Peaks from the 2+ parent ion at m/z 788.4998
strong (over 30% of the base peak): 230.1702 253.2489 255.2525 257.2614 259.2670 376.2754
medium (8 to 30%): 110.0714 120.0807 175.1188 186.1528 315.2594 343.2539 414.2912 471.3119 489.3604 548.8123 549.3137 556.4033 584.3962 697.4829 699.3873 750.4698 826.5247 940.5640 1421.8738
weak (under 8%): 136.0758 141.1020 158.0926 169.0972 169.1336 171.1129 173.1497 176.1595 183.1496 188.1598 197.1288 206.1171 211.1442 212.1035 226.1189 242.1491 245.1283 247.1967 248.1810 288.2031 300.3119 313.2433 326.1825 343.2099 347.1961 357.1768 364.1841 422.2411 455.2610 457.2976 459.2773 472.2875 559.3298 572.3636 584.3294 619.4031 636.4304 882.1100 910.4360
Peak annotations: 376.2754 = y1; 489.3604 = y2; 636.4304 = y3; 750.4698 = y4; 343.2539 = b1; 414.2912 = b2; 471.3119 = b3; 584.3962 = b4; 697.4829 = b5; 826.5247 = b6; 940.5640 = b7; 619.4031 = y3-NH3; 315.2594 = a1; 556.4033 = a4; 242.1491 = internal-AGL; 357.1768 = internal-LEN; 120.0807 = immonium F; 230.1702 = cleaved tag
Top candidate: [+229.1629]-LAGLLENFIK[+229.1629]
Est. probability: 99%
Formula: C69[13C]8H128N14[15N]2O18 | Share of listed intensity explained: 37% | Cleavages seen: 9 of 9 | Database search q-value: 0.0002 | Protein match: Eukaryotic translation initiation factor 5A-1 (KIW84_033208, A0A9D4XVC3) | Measured neutral mass: 1574.985 Da | Residues whose order the peaks leave open: none

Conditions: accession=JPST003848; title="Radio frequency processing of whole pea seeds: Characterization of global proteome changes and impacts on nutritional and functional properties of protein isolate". Taxon: Lathyrus oleraceus subsp. oleraceus. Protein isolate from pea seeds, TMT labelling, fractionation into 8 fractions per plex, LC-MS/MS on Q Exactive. The sample: material: seed protein isolate. Digestion enzyme: trypsin. For these measurements the instrument was Q Exactive.